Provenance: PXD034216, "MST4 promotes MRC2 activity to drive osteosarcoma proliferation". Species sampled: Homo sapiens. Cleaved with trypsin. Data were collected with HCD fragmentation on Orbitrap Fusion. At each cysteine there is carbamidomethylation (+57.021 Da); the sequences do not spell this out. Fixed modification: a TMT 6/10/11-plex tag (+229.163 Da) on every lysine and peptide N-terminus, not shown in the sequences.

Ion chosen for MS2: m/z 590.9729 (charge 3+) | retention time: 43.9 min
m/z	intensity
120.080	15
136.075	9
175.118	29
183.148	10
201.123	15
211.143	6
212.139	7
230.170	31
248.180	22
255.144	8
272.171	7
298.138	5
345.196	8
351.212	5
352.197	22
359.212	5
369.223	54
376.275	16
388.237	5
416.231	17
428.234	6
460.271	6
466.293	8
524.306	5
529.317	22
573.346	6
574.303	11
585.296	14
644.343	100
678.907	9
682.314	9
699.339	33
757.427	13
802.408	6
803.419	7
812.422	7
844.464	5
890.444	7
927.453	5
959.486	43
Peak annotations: 175.118 y1 | 272.171 y2 | 369.223 y3 | 585.296 y5 | 699.339 y6 | 812.422 y7 | 927.453 y8 | 345.196 b1 | 416.231 b2 | 529.317 b3 | 644.343 b4 | 757.427 b5 | 844.464 b6 | 959.486 b7 | 255.144 y2-NH3 | 351.212 y3-H2O | 352.197 y3-NH3 | 682.314 y6-NH3 | 388.237 a2 | 201.123 LS internal | 230.170 intact tag
Sequence: DALDLSDINSEPPR 99%
Chemical formula: C72[13C]4H124N19[15N]O28
Theoretical neutral mass: 1769.8998 Da
Precursor error: -1.7 ppm
Explained intensity: 73%
Cleavages seen: 12 of 13
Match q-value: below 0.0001
From protein: Membrane-associated tyrosine- and threonine-specific cdc2-inhibitory kinase (PKMYT1, Q99640)
Neutral mass: 1769.897 Da
Order taken from the database: S10-E11